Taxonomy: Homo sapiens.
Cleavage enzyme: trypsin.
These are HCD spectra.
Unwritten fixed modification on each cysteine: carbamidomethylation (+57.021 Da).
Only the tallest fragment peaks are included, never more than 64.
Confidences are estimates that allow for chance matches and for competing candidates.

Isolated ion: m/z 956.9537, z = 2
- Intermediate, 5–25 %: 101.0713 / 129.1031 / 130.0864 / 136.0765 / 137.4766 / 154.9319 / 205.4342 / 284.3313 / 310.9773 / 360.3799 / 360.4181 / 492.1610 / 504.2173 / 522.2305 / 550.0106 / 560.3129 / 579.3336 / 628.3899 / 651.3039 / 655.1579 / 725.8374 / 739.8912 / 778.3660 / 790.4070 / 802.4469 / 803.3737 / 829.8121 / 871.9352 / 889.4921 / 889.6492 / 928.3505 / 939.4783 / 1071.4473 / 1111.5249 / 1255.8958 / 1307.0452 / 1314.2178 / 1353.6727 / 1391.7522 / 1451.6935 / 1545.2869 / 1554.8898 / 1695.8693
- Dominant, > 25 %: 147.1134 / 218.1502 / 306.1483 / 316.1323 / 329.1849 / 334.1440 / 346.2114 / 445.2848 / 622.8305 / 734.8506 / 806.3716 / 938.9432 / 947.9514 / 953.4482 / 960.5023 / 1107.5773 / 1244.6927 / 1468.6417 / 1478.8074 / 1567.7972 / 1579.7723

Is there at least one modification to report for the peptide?
Yes, specifically acetylation on the N-terminus.

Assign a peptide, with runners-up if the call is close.
[Acetyl]-QYTSFHFASLEDVQAK
Probability correct: 0.99
Other possibilities: -

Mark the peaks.
- y1 +K, 147.1134
- y2 +A, 218.1502
- y3 +Q, 346.2114
- y4 +V, 445.2848
- y5 +D, 560.3129
- y7 +LE, 802.4469
- y9 +AS, 960.5023
- y10 +F, 1107.5773
- y11 2+ +H, 622.8305
- y14 +TSF, 1579.7723
- y14 2+, 790.4070
- y15 2+ +Y, 871.9352
- b2 +[Acetyl]-QY, 334.1440
- b4 +TS, 522.2305
- b12, 1468.6417
- y1-H2O, 129.1031
- y1-NH3, 130.0864
- y3-NH3, 329.1849
- b2-H2O, 316.1323
- b4-H2O, 504.2173
- b12-H2O 2+, 725.8374
- a2, 306.1483
- precursor-H2O 2+, 947.9514
- Imm-Q, 101.0713
- Imm-Y, 136.0765

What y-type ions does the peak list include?
y1, y2, y3, y4, y5, y7, y9, y10, y11, y14 and y15.

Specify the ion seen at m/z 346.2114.
The ion observed at m/z 346.2114 is y3. It represents the last 3 residues (QAK), charge 1+.

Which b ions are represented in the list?
b2, b4 and b12.

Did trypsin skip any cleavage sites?
No missed cleavages.